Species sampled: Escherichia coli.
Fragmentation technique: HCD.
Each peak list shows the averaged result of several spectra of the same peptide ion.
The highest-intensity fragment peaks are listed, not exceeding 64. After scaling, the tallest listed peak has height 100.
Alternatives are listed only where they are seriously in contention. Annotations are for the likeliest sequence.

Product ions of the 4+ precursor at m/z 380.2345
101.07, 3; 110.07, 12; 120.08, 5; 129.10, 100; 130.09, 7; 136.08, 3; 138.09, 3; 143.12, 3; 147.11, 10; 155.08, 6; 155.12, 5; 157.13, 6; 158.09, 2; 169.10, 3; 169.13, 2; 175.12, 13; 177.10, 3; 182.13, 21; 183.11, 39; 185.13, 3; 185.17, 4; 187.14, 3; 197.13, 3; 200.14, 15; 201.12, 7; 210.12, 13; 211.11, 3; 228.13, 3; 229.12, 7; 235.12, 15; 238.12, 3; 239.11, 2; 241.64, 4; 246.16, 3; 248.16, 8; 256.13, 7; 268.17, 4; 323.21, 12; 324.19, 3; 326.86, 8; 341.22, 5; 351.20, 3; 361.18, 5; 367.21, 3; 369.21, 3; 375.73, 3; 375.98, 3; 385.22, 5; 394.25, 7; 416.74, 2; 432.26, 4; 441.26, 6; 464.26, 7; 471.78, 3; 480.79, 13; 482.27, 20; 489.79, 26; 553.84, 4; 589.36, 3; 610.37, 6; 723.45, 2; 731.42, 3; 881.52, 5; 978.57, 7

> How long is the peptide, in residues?
14 residues.

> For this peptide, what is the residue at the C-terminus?
The residue is lysine (K).

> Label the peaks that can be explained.
101.07 [a1], 110.07 [imm. H], 129.10 [y1-H2O], 130.09 [y1-NH3], 147.11 [y1], 155.08 [internal-PG], 157.13 [internal-LA-CO], 185.13 [internal-LA], 200.14 [a2], 210.12 [b2-H2O], 211.11 [b2-NH3], 228.13 [b2], 235.12 [internal-PH], 238.12 [internal-PGT-H2O], 239.11 [internal-HT], 241.64 [y4(2+)], 248.16 [y2], 256.13 [internal-PGT], 323.21 [b3-H2O], 324.19 [b3-NH3], 326.86 [y9(3+)], 341.22 [b3], 367.21 [y3-H2O], 369.21 [internal-PGTI], 375.73 [prec-H2O(4+)], 375.98 [prec-H2O(4+) isotope], 385.22 [y3], 394.25 [b4-H2O], 432.26 [y8-H2O(2+)], 441.26 [y8(2+)], 464.26 [y4-H2O], 480.79 [y9-H2O(2+)], 482.27 [y4], 489.79 [y9(2+)], 553.84 [y10(2+)], 589.36 [y11(2+)], 610.37 [y5], 723.45 [y6], 881.52 [y8], 978.57 [y9]

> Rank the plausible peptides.
* QVLAKPGTIKPHTK (secure)

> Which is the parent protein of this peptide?
Elongation factor Tu 2 (tufB, P0CE48), residues 291 to 304; it is shared, with other genes numbering 1.

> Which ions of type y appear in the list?
y1, y2, y3, y4, y5, y6, y8, y9, y10 and y11.

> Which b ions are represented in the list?
b2 and b3.

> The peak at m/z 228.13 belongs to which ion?
m/z 228.13 is due to b2, that is, the first 2 residues (QV), charge 1+.